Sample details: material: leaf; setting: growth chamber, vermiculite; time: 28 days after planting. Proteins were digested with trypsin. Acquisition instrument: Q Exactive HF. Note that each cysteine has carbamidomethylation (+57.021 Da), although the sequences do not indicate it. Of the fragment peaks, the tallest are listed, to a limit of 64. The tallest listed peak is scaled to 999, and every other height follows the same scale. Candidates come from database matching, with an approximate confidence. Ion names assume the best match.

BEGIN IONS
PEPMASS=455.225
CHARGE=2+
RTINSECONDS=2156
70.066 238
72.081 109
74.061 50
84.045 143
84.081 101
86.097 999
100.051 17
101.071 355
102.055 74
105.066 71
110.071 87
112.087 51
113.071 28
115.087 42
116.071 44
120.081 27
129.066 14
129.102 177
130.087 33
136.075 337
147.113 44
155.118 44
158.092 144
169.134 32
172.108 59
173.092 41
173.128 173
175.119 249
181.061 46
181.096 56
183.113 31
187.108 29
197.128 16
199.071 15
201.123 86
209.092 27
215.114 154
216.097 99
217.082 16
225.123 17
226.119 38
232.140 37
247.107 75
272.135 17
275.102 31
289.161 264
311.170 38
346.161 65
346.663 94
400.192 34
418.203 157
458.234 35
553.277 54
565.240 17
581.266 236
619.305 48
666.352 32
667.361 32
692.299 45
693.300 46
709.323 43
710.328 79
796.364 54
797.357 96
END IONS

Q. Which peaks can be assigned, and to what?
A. 84.05: imm. E-H2O | 86.10: imm. L/I | 101.07: imm. Q | 102.06: imm. E | 112.09: imm. R-NH3 | 136.08: imm. Y | 158.09: y1-NH3 | 173.13: a2 | 175.12: y1 | 183.11: b2-H2O | 201.12: b2 | 215.11: y2-NH3 | 216.10: internal SQ | 232.14: y2 | 272.14: y3-NH3 | 289.16: y3 | 311.17: b3-H2O | 346.16: y6-H2O 2+ | 400.19: y4-H2O | 418.20: y4 | 581.27: y5 | 692.30: y6-NH3 | 709.32: y6 | 796.36: y7

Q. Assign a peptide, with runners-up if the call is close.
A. LSQYEGGR
Confidence: 99%

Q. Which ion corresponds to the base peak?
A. At m/z 86.097: imm. L/I, corresponding to the immonium ion of leucine or isoleucine.

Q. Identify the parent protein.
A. Protein disulfide-isomerase (Gm pdil-1, I7FST9), residues 475 to 482; number of other genes with the same peptide: 1.

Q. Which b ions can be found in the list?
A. b2.